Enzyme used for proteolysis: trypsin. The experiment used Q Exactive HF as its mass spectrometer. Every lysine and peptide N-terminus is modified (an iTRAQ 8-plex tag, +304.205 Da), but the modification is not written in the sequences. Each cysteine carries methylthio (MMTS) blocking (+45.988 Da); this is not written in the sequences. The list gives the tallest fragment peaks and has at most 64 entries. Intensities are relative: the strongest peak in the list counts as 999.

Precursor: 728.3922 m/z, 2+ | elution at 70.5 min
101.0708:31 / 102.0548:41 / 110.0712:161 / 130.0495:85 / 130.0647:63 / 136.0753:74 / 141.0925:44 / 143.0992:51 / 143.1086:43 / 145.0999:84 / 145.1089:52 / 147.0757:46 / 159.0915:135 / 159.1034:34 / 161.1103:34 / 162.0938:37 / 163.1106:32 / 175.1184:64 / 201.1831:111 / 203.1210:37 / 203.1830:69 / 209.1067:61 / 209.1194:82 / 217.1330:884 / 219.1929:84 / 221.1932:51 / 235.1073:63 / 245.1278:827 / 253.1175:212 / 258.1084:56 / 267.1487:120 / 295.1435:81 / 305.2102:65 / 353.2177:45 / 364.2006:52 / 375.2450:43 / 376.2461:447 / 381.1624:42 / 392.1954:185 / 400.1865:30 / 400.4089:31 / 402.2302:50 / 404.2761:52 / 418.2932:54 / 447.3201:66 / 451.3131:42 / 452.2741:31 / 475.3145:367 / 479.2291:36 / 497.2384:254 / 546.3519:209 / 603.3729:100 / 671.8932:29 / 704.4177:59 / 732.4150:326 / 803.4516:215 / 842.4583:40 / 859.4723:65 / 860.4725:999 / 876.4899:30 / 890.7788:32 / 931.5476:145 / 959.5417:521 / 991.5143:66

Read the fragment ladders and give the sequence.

For the precursor at m/z 728.3922 in charge state 2+, the neutral mass is 1454.770 Da.

Series: y; read from: C-terminus; start: water plus a proton (19.018):
y2 253.1175: +234.0997 = possibly A + Y, or F + S, or H + P
y3 400.1865: +147.0690 = F
y4 497.2384: +97.0519 = P
MH+ exceeds the last y ion by 958.54, corresponding to an unread stretch

Series: b; read from: N-terminus; start: a proton (1.007):
b1 376.2461: +375.2388 = A with the terminal +304.21
b2 475.3145: +99.0684 = V
b3 546.3519: +71.0374 = A
b4 603.3729: +57.0210 = G
b5 732.4150: +129.0421 = E
b6 803.4516: +71.0366 = A
b7 860.4725: +57.0209 = G
b8 959.5417: +99.0692 = V

From these steps alone: AVAGEAGVPF[gap 234.0997].

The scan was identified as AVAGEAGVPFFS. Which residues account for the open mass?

234.0997 = FS (calculated 234.100)
Total: 1454.771 Da calculated, 1454.770 Da from the precursor.

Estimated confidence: confident
Interpreted peaks: y2 (253.1175), y3 (400.1865), y4 (497.2384), b1 (376.2461), b2 (475.3145), b3 (546.3519), b4 (603.3729), b5 (732.4150), b6 (803.4516), b7 (860.4725), b8 (959.5417), y2-H2O (235.1073), y4-H2O (479.2291), b7-H2O (842.4583), a2 (447.3201), a5 (704.4177), a8 (931.5476), internal PF-CO (217.1330), internal PF (245.1278), internal AGE (258.1084), internal FF-CO (267.1487), internal FF (295.1435), internal PFF (392.1954), E immonium (102.0548), cleaved tag (305.2102)